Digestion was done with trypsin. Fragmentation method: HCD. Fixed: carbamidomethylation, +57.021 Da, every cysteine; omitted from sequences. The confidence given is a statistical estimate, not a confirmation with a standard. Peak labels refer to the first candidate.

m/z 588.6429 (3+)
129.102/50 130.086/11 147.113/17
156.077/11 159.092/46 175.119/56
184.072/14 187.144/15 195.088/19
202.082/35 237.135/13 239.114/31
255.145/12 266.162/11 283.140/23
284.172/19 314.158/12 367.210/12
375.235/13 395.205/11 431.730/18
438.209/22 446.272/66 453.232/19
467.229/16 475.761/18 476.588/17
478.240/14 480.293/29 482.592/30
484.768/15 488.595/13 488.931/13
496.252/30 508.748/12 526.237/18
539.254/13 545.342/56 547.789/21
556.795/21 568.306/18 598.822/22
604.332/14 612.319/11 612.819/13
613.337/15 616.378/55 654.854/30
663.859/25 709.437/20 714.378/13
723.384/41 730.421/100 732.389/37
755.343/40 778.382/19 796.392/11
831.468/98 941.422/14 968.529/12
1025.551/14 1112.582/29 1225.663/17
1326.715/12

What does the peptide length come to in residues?
Peptide length = 17 residues.

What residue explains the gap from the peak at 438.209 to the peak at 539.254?
Gap 101.045: threonine (T), residue mass 101.048.

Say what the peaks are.
175.119 = y1 +R; 375.235 = y3 +TV; 446.272 = y4 +A; 545.342 = y5 +V; 616.378 = y6 +A; 730.421 = y7 +N; 831.468 = y8 +T; 968.529 = y9 +H; 484.768 = y9^2+; 1025.551 = y10 +G; 1112.582 = y11 +S; 556.795 = y11^2+; 1225.663 = y12 +L; 613.337 = y12^2+; 1326.715 = y13 +T; 663.859 = y13^2+; 732.389 = y14^2+ +H; 488.595 = y14^3+; 202.082 = b2 +[Carbamyl]-AS; 438.209 = b4 +VH; 539.254 = b5 +T; 796.392 = b8 +LSG; 467.229 = b9^2+ +H; 475.761 = y9-18^2+; 547.789 = y11-18^2+; 604.332 = y12-18^2+; 654.854 = y13-18^2+; 723.384 = y14-18^2+; 184.072 = b2-18; 283.140 = b3-18; 778.382 = b8-18; 508.748 = b10-18^2+; 195.088 = int. GH; 237.135 = int. VH; 239.114 = int. HT; 395.205 = int. LSGH; 488.931 = y14^3+ 13C

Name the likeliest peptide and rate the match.
[Carbamyl]-ASVHTLSGHTNAVATVR (99%)